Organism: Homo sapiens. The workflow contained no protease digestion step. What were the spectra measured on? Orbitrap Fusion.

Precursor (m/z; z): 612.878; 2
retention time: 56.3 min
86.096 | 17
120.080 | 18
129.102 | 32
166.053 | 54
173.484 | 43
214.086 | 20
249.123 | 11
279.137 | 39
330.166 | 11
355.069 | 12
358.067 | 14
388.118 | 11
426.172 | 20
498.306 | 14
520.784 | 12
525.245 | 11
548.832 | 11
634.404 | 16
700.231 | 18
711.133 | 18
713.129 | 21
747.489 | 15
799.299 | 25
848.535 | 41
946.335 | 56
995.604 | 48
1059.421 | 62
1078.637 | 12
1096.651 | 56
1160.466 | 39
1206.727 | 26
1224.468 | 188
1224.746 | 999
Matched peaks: [(634.404, "y5"), (747.489, "y6 +I"), (848.535, "y7 +T"), (995.604, "y8 +F"), (498.306, "y8++"), (1096.651, "y9 +T"), (548.832, "y9++"), (1078.637, "y9-H2O"), (1224.746, "parent"), (86.096, "L/I immonium"), (120.080, "F immonium")]
Peptide matches:
* KTFTIKRFLA [90%]
Formula: C59H97N15O13; Calculated mass: 1223.7390 Da; Bond coverage: 5 of 9; Protein: Ribosomal protein eL39-like 2 (RPL39L, Q96EH5); Protein positions: 5-14; Order not shown by the fragments: K6-A10